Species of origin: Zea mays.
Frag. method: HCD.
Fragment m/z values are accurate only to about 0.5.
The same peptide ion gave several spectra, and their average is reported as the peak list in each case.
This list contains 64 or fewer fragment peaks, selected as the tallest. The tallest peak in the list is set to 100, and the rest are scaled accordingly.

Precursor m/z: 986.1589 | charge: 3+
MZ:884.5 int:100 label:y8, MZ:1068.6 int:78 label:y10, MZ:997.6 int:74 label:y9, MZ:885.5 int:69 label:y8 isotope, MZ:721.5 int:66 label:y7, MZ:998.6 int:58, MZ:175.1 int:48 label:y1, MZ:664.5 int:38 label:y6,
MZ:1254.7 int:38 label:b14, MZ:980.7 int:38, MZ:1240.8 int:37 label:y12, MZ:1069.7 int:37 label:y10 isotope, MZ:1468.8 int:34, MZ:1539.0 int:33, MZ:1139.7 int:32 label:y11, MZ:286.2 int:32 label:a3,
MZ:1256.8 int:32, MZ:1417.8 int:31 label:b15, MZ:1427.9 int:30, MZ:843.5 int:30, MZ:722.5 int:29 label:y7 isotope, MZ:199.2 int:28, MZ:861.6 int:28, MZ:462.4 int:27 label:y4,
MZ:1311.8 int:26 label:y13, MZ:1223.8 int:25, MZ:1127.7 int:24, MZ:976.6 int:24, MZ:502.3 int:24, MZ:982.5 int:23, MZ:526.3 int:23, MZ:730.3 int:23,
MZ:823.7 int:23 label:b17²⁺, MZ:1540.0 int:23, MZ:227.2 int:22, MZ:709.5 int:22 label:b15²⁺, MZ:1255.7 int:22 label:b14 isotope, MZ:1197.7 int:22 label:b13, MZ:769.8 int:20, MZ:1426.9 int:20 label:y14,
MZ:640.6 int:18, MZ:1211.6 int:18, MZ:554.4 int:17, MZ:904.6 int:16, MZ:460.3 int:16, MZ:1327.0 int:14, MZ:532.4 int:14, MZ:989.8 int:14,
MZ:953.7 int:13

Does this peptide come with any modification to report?
None.

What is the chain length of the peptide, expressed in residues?
Peptide length = 30 residues.

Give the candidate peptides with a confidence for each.
SLLHGANFASGAAGYLDATAALYGAMSLSR
Conf.: secure
Other candidates: none close

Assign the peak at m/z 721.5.
The peak at m/z 721.5 is assigned to y7, which represents the last 7 residues (GAMSLSR), charge 1+.

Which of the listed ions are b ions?
b13, b14, b15 and b17.

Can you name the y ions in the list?
y1, y4, y6, y7, y8, y9, y10, y11, y12, y13 and y14.

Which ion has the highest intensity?
At m/z 884.5: y8, corresponding to the last 8 residues (YGAMSLSR), charge 1+.